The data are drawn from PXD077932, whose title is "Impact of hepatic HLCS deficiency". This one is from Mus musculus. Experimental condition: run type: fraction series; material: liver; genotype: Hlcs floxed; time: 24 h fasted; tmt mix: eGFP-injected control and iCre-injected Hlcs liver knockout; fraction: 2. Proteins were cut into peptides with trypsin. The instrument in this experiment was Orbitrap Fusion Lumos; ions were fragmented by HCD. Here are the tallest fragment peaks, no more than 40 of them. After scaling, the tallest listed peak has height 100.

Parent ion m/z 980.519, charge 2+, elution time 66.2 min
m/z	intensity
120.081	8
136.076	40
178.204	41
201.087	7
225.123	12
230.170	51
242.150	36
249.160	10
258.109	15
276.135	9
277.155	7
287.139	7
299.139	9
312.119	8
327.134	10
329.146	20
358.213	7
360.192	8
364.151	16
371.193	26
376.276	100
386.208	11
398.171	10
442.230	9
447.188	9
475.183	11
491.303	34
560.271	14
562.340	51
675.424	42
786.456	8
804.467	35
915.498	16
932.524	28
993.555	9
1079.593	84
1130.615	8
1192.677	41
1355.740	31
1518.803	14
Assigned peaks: 120.081 -> imm F | 136.076 -> imm Y | 201.087 -> internal EA | 225.123 -> b2-NH3 | 230.170 -> whole tag | 242.150 -> b2 | 249.160 -> internal YI-CO | 258.109 -> internal QE | 276.135 -> internal FQ | 277.155 -> internal YI | 299.139 -> internal YY-CO | 327.134 -> internal YY | 329.146 -> internal QEA | 364.151 -> internal EAY | 371.193 -> b3 | 376.276 -> y1 | 398.171 -> internal AYY | 442.230 -> b4 | 491.303 -> y2 | 562.340 -> y3 | 675.424 -> y4 | 786.456 -> y5-H2O | 804.467 -> y5 | 915.498 -> y6-NH3 | 932.524 -> y6 | 1079.593 -> y7 | 1192.677 -> y8 | 1355.740 -> y9 | 1518.803 -> y10
ID: LQEAYYIFQELADK[TMT6plex] - 99%
Modifications: a TMT 6/10/11-plex tag on K14 | Calculated monoisotopic mass: 1959.0192 Da | Share of listed intensity explained: 85% | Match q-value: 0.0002 | Source protein: Coatomer subunit epsilon (Cope, O89079) | Residues: 198-211 | Residues the ladder does not order: L1-Q2